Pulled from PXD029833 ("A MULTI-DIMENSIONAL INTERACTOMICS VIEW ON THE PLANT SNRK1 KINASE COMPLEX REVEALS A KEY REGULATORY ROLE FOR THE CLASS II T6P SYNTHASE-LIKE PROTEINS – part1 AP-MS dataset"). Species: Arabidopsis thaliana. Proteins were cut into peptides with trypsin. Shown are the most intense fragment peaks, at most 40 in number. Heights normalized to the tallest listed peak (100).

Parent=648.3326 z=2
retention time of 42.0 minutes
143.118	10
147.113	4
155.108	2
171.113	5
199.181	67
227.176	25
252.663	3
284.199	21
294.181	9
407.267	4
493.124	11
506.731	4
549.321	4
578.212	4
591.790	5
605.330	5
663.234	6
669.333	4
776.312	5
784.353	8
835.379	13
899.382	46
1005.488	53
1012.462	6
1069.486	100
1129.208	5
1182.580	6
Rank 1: LLGIDDM[Oxidation]DIFK
Probability correct: 0.99
Mods: oxidation on M7
Elemental formula: C58H94N12O19S
Calculated mass: 1294.6479 Da
Error: +2.1 ppm
Share of listed intensity explained: 94%
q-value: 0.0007
From protein: Probable alpha,alpha-trehalose-phosphate synthase [UDP-forming] 7 (TPS7, Q9LMI0)
Precursor neutral mass: 1294.651 Da
Specificity: one end was not made by the enzyme
Explained peaks:
y1	147.113
y2	294.181
y3	407.267
y5	669.333
y6	784.353
y7	899.382
y8	1012.462
y8++	506.731
y9	1069.486
y10	1182.580
y10++	591.790
b2	227.176
b3	284.199
y5-CH4SO	605.330
y7-CH4SO	835.379
y9-CH4SO	1005.488
a2	199.181
int(LG-CO)	143.118
int(LG)	171.113
int(DDM[Oxidation]D)	493.124